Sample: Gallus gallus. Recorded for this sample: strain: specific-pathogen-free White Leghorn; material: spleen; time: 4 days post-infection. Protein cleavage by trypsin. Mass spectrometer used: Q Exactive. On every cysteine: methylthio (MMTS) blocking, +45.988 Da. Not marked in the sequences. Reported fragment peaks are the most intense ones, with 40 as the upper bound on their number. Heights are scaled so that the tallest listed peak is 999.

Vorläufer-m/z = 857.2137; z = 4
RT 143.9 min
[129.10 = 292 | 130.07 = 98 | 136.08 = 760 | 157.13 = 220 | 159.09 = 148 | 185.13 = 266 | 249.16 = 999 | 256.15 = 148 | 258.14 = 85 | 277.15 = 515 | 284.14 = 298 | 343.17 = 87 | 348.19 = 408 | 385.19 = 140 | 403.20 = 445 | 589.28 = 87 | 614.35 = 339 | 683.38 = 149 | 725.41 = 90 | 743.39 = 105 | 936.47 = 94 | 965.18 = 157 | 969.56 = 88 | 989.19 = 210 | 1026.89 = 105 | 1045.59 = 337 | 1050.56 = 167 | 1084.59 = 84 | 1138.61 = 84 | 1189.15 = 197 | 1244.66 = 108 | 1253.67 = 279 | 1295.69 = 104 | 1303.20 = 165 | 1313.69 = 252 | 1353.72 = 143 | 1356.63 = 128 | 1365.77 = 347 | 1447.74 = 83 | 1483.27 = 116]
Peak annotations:
- 614.35: y5
- 743.39: y6 +E
- 969.56: y8 +LL
- 1084.59: y9 +D
- 1365.77: y12 +PAL
- 683.38: y12 2+
- 1045.59: y18 2+
- 1189.15: y21 2+ +TAD
- 1253.67: y22 2+ +E
- 1303.20: y23 2+ +V
- 1353.72: y24 2+ +T
- 1483.27: y27 2+ +AST
- 989.19: y27 3+
- 1026.89: y28 3+ +I
- 1050.56: y29 3+ +A
- 277.15: b2 +YI
- 348.19: b3 +A
- 1244.66: y22-H2O 2+
- 249.16: a2
- 136.08: Y immonium
Likeliest peptide: YIAIASTTVETADPEKEIKPALDLLEPIEQK
Confidence in the match: 99%
Other possibilities: none
Mods: none
Precursor error: +0.8 ppm
Explained intensity: 63%
Backbone bonds with an ion: 13 of 30
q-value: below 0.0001
Observed mass: 3424.826 Da